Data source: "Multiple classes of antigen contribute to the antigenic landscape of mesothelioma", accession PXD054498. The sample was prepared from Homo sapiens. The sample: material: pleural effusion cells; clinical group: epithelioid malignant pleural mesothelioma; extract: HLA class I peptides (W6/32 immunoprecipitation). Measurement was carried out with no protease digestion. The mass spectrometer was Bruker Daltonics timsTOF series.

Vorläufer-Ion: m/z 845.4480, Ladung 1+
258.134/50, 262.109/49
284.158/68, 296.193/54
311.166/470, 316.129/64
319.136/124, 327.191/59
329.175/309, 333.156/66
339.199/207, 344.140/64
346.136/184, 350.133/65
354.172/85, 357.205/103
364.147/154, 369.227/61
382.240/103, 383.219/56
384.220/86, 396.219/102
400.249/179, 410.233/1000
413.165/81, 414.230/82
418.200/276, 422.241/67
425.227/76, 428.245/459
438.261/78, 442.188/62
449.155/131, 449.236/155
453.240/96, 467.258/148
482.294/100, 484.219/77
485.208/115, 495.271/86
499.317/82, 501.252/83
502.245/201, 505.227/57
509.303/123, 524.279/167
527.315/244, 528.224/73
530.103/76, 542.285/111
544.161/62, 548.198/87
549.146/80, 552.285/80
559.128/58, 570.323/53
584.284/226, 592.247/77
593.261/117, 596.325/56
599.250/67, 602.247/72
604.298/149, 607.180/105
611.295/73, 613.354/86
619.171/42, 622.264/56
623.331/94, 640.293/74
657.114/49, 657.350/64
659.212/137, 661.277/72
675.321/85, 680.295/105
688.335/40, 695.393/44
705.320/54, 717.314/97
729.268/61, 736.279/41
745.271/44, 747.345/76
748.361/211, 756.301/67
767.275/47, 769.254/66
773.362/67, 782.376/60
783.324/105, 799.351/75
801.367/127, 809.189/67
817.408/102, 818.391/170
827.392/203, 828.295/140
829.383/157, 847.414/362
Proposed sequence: AVASVVGGW
Match probability: 0.99
Modified residues: none | Chemical formula: C39H60N10O11 | Calculated monoisotopic mass: 844.4443 Da | Error: -4.2 ppm | Bonds covered: 6 of 8 | Protein's organism: Homo sapiens | Precursor neutral mass: 844.441 Da | Residues the ladder does not order: A1-V2, G8-W9
Assignments:
ion	m/z
y2	262.109
b4-H2O	311.166
y3	319.136
b4	329.175
int. VASV	357.205
a5	400.249
b5-H2O	410.233
y4	418.200
b5	428.245
a6	499.317
b6-H2O	509.303
b6	527.315
y6	604.298
b8-H2O	623.331
y7-H2O	657.350
y7	675.321
p-H2O	827.392